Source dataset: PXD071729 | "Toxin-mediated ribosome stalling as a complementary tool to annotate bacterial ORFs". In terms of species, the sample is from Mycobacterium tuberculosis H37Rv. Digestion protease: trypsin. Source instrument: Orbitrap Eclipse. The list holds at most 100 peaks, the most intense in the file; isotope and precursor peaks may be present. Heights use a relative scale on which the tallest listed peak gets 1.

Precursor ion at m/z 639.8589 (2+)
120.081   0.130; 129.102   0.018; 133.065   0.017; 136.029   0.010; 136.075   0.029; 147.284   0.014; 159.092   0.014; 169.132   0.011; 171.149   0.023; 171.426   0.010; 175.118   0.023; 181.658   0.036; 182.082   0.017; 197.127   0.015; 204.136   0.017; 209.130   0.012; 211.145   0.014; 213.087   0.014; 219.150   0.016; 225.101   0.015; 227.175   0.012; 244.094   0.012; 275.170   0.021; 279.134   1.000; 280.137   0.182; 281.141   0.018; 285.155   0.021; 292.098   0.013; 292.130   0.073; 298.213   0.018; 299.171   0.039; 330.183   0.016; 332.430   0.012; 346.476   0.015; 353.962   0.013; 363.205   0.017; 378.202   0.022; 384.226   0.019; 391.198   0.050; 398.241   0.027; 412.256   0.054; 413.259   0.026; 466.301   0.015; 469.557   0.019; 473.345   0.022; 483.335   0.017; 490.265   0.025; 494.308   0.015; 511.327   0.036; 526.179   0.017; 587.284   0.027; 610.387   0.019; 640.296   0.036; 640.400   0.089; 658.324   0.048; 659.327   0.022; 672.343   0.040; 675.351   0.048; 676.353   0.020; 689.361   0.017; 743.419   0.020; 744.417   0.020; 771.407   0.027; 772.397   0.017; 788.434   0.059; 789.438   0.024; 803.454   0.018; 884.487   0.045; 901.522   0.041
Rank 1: SGFVVNALLVPY (99%)
Calculated monoisotopic mass: 1277.7020 Da; Mass error: +1.0 ppm; Matched intensity: 74%; Backbone bonds with an ion: 8 of 11; Precursor neutral mass: 1277.703 Da; Specificity: one end was not made by the enzyme; Order not shown by the fragments: S1-F3, N6-A7
Ions assigned: 120.081 imm(F), 136.075 imm(Y), 169.132 VP-CO internal, 182.082 y1, 197.127 VP internal, 227.175 LL internal, 279.134 y2, 280.137 y2+i, 281.141 y2+2i, 285.155 VNA internal, 292.130 b3, 298.213 ALL internal, 299.171 NAL internal, 363.205 a4, 378.202 y3, 384.226 VVNA internal, 391.198 b4, 398.241 VNAL internal, 412.256 NALL internal, 413.259 NALL internal+i, 490.265 b5, 587.284 b6-NH3, 658.324 b7-NH3, 659.327 b7-NH3+i, 675.351 b7, 676.353 b7+i, 771.407 b8-NH3, 788.434 b8, 789.438 b8+i, 884.487 b9-NH3, 901.522 b9